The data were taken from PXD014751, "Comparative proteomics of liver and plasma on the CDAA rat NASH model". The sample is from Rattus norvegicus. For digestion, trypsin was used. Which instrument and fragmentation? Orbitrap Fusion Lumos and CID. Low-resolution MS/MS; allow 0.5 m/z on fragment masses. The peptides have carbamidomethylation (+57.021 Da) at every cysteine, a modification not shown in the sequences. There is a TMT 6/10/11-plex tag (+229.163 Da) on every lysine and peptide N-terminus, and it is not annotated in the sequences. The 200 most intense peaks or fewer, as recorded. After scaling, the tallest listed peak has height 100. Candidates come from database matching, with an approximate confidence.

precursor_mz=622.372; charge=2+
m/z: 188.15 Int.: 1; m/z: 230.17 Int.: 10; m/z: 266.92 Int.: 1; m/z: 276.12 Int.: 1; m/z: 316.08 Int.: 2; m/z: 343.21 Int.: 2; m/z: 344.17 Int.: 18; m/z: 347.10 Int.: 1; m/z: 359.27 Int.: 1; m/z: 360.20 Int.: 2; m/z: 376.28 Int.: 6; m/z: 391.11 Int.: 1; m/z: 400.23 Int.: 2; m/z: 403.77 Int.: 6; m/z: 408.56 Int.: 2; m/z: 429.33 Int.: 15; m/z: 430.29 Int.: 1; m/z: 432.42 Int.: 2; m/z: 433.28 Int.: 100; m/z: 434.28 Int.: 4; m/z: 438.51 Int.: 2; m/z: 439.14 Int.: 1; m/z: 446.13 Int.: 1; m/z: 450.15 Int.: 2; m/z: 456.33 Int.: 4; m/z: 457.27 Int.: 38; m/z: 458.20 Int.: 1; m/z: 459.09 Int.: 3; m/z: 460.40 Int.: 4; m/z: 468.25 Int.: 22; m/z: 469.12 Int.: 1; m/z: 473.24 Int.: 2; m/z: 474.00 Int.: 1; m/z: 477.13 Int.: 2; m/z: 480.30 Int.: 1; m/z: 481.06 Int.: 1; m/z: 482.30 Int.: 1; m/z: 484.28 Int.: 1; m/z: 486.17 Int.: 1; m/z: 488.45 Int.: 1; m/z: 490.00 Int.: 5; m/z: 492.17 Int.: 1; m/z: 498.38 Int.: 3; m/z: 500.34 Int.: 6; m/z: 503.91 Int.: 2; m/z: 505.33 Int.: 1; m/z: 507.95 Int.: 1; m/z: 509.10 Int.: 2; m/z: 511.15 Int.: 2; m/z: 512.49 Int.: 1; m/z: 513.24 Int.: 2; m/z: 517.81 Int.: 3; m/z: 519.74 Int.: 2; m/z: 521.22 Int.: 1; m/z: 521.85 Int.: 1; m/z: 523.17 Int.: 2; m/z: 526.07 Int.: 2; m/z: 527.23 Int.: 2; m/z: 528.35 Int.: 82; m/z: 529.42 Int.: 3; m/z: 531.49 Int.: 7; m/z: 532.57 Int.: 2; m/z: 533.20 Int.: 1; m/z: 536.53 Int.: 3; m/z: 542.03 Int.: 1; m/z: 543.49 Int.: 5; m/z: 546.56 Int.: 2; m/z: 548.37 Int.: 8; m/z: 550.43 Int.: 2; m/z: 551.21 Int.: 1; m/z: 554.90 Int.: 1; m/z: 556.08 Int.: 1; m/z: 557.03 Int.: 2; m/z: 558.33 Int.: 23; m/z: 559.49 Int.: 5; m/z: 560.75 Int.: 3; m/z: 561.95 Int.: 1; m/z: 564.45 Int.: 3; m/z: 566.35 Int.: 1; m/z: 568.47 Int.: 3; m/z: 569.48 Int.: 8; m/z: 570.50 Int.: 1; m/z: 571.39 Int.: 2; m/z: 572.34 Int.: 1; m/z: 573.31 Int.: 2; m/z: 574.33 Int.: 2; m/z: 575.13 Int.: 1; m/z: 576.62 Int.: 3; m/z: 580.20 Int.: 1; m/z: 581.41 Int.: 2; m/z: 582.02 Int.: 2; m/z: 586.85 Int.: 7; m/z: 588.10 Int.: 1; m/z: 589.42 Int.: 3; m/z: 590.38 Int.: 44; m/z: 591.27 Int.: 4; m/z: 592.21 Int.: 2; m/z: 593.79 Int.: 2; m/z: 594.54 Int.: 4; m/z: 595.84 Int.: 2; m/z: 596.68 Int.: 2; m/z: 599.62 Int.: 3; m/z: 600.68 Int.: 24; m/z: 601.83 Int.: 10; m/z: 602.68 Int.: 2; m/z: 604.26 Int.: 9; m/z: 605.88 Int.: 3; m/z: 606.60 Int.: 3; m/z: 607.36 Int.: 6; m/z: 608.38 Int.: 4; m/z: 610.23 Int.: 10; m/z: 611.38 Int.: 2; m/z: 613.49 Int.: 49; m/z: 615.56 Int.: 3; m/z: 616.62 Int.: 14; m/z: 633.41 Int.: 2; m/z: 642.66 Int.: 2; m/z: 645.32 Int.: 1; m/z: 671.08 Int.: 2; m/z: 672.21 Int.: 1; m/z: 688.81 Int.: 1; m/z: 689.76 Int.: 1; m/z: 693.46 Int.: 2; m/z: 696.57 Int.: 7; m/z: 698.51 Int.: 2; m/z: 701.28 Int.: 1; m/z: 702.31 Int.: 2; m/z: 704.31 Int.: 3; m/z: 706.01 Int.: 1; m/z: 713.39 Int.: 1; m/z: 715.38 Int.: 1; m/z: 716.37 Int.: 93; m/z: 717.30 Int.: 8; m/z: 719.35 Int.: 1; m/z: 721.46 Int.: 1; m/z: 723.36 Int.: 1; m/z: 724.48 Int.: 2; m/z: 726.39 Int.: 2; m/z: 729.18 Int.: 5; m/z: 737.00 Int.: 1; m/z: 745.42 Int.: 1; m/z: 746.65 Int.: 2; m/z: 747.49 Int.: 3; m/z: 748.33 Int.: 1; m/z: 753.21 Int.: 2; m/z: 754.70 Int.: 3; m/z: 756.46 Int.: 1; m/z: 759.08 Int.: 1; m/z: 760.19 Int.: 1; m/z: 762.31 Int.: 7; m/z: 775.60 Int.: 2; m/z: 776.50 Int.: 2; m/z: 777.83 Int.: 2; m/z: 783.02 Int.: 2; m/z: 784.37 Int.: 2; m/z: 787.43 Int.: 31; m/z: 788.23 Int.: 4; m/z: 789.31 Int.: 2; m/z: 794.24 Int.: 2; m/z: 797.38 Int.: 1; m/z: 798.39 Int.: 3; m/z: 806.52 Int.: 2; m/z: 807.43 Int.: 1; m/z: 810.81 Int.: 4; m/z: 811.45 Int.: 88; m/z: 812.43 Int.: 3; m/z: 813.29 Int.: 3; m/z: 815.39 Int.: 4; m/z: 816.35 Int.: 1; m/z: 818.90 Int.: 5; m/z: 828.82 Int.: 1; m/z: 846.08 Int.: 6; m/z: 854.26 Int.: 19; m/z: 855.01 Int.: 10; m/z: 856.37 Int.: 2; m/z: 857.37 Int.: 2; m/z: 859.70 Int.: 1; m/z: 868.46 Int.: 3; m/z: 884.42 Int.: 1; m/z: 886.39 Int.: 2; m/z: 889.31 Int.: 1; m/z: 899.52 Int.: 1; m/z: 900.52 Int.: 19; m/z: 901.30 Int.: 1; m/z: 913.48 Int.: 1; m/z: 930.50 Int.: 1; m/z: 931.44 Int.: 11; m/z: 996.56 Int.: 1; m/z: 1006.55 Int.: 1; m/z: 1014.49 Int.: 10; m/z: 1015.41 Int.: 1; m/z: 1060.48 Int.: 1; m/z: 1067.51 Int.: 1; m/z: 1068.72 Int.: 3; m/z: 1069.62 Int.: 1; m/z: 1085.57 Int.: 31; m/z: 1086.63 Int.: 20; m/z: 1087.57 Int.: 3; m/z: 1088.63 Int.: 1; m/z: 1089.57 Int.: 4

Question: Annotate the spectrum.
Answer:
344.17: b1
376.28: y1
429.33: a2
433.28: y2
434.28: y2 iso1
457.27: b2
458.20: b2 iso1
500.34: a3
528.35: b3
529.42: b3 iso1
548.37: y3
607.36: b4-H2O
613.49: precursor-H2O²⁺
716.37: y5
717.30: y5 iso1
787.43: y6
811.45: b6
812.43: b6 iso1
868.46: b7
900.52: y7

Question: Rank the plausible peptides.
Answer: NLAPADGK
How sure: 0.98

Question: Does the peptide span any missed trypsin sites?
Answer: The peptide contains none.

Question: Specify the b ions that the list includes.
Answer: b1, b2, b3, b6 and b7.